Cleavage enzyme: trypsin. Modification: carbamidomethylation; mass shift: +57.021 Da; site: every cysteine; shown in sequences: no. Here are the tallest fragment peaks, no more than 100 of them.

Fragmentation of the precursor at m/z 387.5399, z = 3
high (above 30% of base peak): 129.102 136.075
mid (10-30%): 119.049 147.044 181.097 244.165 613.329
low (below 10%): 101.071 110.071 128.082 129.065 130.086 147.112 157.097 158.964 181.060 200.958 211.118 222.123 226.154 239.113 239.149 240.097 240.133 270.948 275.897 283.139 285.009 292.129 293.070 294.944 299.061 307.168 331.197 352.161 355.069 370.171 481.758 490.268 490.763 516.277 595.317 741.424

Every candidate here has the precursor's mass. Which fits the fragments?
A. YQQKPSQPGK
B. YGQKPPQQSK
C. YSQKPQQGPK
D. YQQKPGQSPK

D = YQQKPGQSPK.

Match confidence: high, 99%
Marked peaks: 101.07 Imm-Q, 129.10 y1-H2O, 130.09 y1-NH3, 136.08 Imm-Y, 147.11 y1, 157.10 y3-H2O 2+, 226.15 y2-H2O, 244.17 y2, 283.14 internal-PGQ, 292.13 b2, 307.17 y6 2+, 331.20 y3, 370.17 internal-PGQS, 490.27 y9-H2O 2+, 490.76 y9-NH3 2+, 516.28 y5, 595.32 y6-H2O, 613.33 y6, 741.42 y7